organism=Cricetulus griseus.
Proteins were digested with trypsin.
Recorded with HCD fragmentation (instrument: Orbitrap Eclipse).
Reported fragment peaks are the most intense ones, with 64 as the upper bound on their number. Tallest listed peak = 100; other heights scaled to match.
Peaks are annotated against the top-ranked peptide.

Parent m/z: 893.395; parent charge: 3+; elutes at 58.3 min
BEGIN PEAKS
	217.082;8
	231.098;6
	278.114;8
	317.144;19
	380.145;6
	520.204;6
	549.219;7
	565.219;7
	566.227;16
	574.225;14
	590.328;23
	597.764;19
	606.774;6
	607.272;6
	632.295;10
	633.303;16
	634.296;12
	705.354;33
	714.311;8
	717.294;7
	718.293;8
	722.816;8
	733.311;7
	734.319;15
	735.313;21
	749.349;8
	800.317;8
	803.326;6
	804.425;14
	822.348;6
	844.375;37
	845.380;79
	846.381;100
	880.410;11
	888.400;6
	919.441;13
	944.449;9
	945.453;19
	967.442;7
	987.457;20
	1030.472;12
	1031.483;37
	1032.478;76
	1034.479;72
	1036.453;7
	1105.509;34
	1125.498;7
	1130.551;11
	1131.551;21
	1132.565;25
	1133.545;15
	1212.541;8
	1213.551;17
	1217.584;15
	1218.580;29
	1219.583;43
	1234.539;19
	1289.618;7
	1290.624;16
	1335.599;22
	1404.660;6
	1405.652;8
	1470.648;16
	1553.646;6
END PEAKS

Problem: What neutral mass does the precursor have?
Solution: Result 2677.163 Da; calc: (m/z − 1.00728) × 3.

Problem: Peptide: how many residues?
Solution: 25 residues in total.

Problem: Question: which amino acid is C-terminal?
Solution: Residue: arginine (R).

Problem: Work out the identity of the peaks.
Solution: y6 at 590.328 | b11-H2O 2+ at 597.764 | b11 2+ at 606.774 | b11 2+ 13C at 607.272 | y7 at 705.354 | b13-NH3 2+ at 714.311 | b13 2+ at 722.816 | y8 at 804.425 | b7 at 880.410 | y9 at 919.441 | b8 at 967.442 | y10 at 1034.479 | b9-H2O at 1036.453 | y11 at 1105.509 | b10 at 1125.498 | b11 at 1212.541 | y12 at 1234.539 | y13 at 1335.599 | y15 at 1553.646

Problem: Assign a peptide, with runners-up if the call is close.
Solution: LQQHQNMSSASMTEADDVDGGSLTR
Reliability: 99%